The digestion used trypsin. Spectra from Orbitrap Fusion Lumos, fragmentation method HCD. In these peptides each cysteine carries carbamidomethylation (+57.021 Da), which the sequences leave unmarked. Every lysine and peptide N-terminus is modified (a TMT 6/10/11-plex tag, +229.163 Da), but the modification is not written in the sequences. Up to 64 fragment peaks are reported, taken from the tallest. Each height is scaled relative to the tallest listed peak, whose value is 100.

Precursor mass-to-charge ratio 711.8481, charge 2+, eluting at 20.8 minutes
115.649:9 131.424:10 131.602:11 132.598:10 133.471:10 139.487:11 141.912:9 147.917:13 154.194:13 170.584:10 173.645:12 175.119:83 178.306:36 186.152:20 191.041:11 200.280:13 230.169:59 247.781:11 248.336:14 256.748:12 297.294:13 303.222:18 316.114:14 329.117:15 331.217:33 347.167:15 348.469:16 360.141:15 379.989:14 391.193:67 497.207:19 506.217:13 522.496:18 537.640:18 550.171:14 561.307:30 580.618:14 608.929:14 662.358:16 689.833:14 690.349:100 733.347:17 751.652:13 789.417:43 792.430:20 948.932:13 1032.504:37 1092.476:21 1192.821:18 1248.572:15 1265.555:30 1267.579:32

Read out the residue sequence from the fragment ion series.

The neutral mass calculated from the precursor m/z 711.8481 and charge 2+ is 1421.682 Da.

Here is the y series, read from the C-terminus and starting from water plus a proton (19.018):
y1 175.119: +156.101 = R
y3 391.193: +216.074 = tentatively D + T, or E + S, order unknown
y4 506.217: +115.024 = D
y6 733.347: +227.130 = tentatively A + R, or L/I + N, or Q + V, order unknown
y(n) 1092.476: +359.129 = an unresolved gap
MH+ - last y ion: 330.21 = T with the terminal +229.16

The b ions, taken from the N-terminus, build up from a proton (1.007):
b1 331.217: +330.210 = T with the terminal +229.16
b3 561.307: +230.090 = tentatively E + T, or M + V, order unknown
b4 690.349: +129.042 = E
b5 789.417: +99.068 = V
b7 1032.504: +243.087 = tentatively D + Q, or E + N, or G + W, order unknown
b9 1248.572: +216.068 = tentatively D + T, or E + S, order unknown
From the last b ion up to MH+ less water: 156.11 = R

Joining the ladders at b 789.417 and y 506.217: 128.06 = Q

That gives T(230.090 Da)EVQD(216.068 Da)R; these steps do not settle the rest.

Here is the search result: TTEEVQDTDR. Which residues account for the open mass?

TE accounts for the 230.090 gap (calc. 230.090).
TD accounts for the 216.068 gap (calc. 216.075).
The peptide's calculated mass is 1421.684 Da.

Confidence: 0.99
Ion assignments: 175.119: y1+; 230.169: whole tag; 303.222: a1+; 331.217: b1+; 360.141: internal-TEE; 391.193: y3+; 506.217: y4+; 561.307: b3+; 662.358: a4+; 690.349: b4+; 733.347: y6+; 789.417: b5+; 1032.504: b7+; 1092.476: y9+; 1248.572: b9+